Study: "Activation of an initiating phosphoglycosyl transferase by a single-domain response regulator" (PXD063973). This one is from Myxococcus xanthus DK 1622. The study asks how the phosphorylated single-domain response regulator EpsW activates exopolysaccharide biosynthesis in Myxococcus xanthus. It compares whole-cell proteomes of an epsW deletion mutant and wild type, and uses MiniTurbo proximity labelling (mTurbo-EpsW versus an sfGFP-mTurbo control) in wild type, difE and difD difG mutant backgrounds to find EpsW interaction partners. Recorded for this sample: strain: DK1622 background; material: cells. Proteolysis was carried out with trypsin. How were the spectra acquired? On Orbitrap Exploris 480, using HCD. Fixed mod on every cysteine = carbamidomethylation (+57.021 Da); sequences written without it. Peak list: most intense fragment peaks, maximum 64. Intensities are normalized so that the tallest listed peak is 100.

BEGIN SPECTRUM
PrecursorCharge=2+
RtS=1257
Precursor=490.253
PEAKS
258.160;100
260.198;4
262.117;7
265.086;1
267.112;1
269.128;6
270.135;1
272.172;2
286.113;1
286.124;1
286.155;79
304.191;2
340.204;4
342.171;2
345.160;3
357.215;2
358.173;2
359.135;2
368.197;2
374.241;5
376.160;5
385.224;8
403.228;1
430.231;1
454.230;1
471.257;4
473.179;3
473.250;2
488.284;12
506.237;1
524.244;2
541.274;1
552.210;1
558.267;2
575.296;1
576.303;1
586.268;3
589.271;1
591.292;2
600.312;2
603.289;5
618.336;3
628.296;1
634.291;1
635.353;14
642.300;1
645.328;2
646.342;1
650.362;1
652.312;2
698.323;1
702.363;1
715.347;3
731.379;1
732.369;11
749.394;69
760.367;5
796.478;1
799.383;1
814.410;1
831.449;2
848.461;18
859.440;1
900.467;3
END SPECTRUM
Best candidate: MVNFNNLK, probability 0.99
Chemical formula: C43H70N12O12S | Calculated mass: 978.4957 Da | Explained intensity: 34% | Cleavages seen: 6 of 7 | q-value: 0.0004 | Taxon: Myxococcus xanthus | Measured neutral mass: 978.491 Da | Order not fixed by the main ion series: L7-K8
Ion assignments: y2 260.198; b3 345.160; y3-NH3 357.215; y3 374.241; internal NFN 376.160; y4-NH3 471.257; y4 488.284; y5 635.353; y6-NH3 732.369; y6 749.394; y7 848.461